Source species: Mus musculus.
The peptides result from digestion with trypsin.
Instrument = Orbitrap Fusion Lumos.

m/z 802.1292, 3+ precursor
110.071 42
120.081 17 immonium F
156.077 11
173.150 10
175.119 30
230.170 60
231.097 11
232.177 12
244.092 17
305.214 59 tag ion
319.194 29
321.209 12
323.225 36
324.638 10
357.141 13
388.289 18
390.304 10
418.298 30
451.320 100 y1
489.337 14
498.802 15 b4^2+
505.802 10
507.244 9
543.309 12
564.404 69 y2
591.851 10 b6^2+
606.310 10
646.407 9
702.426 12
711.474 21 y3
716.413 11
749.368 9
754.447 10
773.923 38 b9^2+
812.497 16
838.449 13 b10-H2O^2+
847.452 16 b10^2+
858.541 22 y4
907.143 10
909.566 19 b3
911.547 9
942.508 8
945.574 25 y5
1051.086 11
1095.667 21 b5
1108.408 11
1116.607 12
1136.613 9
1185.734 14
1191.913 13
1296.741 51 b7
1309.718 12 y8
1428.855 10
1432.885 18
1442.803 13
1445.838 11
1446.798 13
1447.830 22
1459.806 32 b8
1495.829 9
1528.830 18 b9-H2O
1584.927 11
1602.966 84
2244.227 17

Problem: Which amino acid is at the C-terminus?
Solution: K (lysine).

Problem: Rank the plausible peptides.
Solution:
1. (+304.21)-GK(+304.21)DSVSNYSFFLK(+304.21), secure

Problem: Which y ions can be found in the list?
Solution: y1, y2, y3, y4, y5 and y8.

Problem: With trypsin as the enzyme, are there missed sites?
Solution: It contains 1, located after K2.

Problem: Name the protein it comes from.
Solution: Protein C3orf33 homolog (Q8BN57), residues 268 to 280.